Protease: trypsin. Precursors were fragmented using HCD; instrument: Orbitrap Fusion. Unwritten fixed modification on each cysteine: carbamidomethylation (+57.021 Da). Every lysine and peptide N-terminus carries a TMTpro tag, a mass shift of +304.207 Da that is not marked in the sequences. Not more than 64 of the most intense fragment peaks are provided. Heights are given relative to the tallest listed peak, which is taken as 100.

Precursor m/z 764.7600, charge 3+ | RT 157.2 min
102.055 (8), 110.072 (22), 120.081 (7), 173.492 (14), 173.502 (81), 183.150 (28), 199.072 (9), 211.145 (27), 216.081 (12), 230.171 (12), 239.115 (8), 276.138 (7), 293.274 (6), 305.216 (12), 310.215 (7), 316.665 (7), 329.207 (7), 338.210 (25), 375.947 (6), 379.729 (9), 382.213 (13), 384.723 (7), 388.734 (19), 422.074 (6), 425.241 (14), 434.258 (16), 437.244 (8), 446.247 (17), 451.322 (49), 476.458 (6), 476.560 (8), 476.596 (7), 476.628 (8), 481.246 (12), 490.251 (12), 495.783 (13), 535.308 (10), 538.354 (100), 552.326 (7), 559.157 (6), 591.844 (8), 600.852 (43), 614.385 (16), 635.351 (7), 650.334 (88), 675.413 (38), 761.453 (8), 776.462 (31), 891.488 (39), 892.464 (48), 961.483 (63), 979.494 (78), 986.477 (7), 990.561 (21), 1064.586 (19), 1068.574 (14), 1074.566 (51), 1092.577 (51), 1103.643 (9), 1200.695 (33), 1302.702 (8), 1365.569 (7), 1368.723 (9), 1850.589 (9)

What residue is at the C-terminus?
K (lysine).

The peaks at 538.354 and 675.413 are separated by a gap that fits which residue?
With a residue mass of 137.059, histidine (H) matches the gap of 137.059.

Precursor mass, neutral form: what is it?
The value is 2291.258 Da, the product of (m/z − 1.00728) and 3.

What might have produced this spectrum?
ETN[+0.9840]LESLPLVDTHSK (firm)

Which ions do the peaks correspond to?
- Imm-E, 102.055
- Imm-H, 110.072
- internal LP-28, 183.150
- internal LP, 211.145
- internal TH, 239.115
- intact tag, 305.216
- internal PLV, 310.215
- y3-18^2, 329.207
- y3^2, 338.210
- y4-18^2, 379.729
- y4^2, 388.734
- internal PLVD, 425.241
- b1, 434.258
- y5-18^2, 437.244
- y5^2, 446.247
- y1, 451.322
- y6^2, 495.783
- b2, 535.308
- y2, 538.354
- y7^2, 552.326
- y8-18^2, 591.844
- y8^2, 600.852
- b3, 650.334
- y3, 675.413
- y4, 776.462
- y5, 891.488
- b5, 892.464
- b6-18, 961.483
- b6, 979.494
- y6, 990.561
- a7, 1064.586
- b7-18, 1074.566
- b7, 1092.577
- y7, 1103.643
- y8, 1200.695

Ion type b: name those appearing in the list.
b1, b2, b3, b5, b6 and b7.